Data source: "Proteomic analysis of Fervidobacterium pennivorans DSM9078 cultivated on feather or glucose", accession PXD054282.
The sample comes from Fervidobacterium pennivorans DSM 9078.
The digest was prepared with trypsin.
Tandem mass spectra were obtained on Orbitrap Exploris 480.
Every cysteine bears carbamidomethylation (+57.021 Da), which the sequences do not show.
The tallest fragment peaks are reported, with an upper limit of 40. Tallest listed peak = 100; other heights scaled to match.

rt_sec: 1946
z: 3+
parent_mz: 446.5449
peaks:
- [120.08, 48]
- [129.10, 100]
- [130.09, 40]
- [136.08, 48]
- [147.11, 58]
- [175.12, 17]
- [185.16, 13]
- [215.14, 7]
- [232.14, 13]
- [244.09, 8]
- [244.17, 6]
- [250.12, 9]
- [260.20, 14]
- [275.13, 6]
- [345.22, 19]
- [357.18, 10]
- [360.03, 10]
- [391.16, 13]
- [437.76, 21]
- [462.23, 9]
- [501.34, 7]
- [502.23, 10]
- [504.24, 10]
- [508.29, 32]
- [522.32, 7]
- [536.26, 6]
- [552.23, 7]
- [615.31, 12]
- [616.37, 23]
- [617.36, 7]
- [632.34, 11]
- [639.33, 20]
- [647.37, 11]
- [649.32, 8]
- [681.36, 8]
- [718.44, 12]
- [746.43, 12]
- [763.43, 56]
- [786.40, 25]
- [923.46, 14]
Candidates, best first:
1) NYHHFMYIGR	confident
Mass error: -0.5 ppm
Matched intensity: 34%
Bonds covered: 7 of 9
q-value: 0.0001
From protein: Glutamine--fructose-6-phosphate aminotransferase [isomerizing] (glmS, H9UCB6)
Organism: Fervidobacterium pennivorans
Annotation: 120.08 F immonium, 136.08 Y immonium, 175.12 y_1, 232.14 y_2, 250.12 a_2, 345.22 y_3, 462.23 y_7(2+), 508.29 y_4, 552.23 b_4, 639.33 y_5, 786.40 y_6, 923.46 y_7
Another precursor seems to contribute: KFDQLLK (2+, m/z 446.27): 147.11 y_1, 260.20 y_2, 501.34 y_4, 616.37 y_5, 632.34 b_5, 763.43 y_6